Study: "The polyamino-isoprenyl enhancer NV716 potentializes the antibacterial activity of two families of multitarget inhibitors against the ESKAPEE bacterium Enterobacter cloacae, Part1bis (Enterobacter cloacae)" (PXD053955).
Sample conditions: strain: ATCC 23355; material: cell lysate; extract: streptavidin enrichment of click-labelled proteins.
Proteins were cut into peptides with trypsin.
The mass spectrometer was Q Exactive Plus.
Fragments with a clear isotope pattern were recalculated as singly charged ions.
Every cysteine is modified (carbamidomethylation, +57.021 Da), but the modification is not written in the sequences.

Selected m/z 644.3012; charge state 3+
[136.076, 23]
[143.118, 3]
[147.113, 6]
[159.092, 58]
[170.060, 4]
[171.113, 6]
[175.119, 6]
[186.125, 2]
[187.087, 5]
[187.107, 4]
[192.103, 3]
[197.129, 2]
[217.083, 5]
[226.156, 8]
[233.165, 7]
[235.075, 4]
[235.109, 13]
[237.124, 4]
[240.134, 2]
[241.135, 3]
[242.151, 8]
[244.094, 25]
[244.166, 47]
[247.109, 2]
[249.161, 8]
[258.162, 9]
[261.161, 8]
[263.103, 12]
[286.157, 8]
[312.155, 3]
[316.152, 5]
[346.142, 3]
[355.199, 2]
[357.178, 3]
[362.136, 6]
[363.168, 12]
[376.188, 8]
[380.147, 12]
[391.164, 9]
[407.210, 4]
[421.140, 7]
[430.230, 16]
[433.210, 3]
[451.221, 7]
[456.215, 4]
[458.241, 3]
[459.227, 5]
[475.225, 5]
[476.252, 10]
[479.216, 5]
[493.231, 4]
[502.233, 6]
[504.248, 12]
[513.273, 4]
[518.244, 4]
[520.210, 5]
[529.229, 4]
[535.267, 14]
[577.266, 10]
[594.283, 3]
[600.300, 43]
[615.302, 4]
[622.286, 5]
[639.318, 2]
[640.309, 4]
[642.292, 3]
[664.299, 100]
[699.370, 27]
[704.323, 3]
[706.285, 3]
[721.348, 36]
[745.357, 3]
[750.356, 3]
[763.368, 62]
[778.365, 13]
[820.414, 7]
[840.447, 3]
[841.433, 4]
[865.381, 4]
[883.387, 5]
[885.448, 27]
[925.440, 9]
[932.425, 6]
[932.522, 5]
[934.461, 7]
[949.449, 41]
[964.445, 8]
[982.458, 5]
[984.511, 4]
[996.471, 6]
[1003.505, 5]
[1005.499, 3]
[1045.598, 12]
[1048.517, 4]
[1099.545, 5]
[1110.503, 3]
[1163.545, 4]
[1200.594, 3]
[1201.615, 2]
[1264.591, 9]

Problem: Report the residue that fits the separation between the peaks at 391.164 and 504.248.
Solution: A difference of 113.084 is observed; it matches leucine or isoleucine (L/I), residue mass 113.084.

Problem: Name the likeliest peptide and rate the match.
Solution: GADFLYTDVWVSM[Oxidation]GEPK
Assignment confidence: 99%

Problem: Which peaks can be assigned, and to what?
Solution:
147.113	y1
244.166	y2
187.107	y3^2+
430.230	y4
577.266	y5
664.299	y6
763.368	y7
949.449	y8
475.225	y8^2+
1048.517	y9
1163.545	y10
1264.591	y11
244.094	b3
391.164	b4
504.248	b5
883.387	b8
982.458	b9
226.156	y2-H2O
355.199	y3-H2O
513.273	y5-CH4SO
600.300	y6-CH4SO
699.370	y7-CH4SO
745.357	y7-H2O
885.448	y8-CH4SO
932.425	y8-NH3
984.511	y9-CH4SO
1099.545	y10-CH4SO
1200.594	y11-CH4SO
865.381	b8-H2O
964.445	b9-H2O
363.168	a4
476.252	a5
217.083	internal TD
233.165	internal FL-CO
235.075	internal SM[Oxidation]
235.109	internal DF-CO
258.162	internal VW-CO
261.161	internal FL
263.103	internal DF
286.157	internal VW
316.152	internal TDV
362.136	internal YTD-H2O
376.188	internal DFL
380.147	internal YTD
421.140	internal SM[Oxidation]GE
479.216	internal YTDV
493.231	internal LYTD
502.233	internal TDVW
136.076	immonium Y
159.092	immonium W
1201.615	y11-CH4SO isotope

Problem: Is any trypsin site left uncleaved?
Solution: Zero.